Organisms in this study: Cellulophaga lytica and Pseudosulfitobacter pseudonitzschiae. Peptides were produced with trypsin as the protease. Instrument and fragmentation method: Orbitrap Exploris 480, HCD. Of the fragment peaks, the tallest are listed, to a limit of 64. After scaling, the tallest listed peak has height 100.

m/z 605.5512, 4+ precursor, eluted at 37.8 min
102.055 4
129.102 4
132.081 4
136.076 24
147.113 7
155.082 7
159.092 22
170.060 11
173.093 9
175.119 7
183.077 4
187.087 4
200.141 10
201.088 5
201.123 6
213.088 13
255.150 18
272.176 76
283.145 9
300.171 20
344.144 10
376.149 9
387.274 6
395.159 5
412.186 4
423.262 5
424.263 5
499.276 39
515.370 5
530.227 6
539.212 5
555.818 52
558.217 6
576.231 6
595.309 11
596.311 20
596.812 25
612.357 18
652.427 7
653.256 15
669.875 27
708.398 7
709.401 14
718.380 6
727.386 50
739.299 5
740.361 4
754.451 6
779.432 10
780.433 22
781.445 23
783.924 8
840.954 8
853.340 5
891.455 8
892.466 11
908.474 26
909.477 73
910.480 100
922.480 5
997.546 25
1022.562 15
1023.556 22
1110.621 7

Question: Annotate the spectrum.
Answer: y(1) +R (175.119), y(3) +LV (387.274), y(4) +K (515.370), y(5) +H (652.427), y(8) +SEE (997.546), y(8)++ (499.276), y(9) +L (1110.621), y(9)++ (555.818), y(10)++ +L (612.357), y(11)++ +D (669.875), y(12)++ +D (727.386), y(13)++ +I (783.924), y(14)++ +N (840.954), y(15)++ +Y (922.480), y(18)+++ +PDY (740.361), b(2) +EA (201.088), b(5) +PDY (576.231), b(6) +Y (739.299), b(7) +N (853.340), y(12)-H2O++ (718.380), b(2)-H2O (183.077), b(4)-H2O (395.159), b(5)-H2O (558.217), a(1) (102.055), a(2) (173.093), int(IDD) (344.144), int(PDY) (376.149), int(PDYY) (539.212), int(PDYYN) (653.256), imm(Y) (136.076)

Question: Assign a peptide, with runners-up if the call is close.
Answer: EAPDYYNIDDLLSEEHKLVR, confident, 99%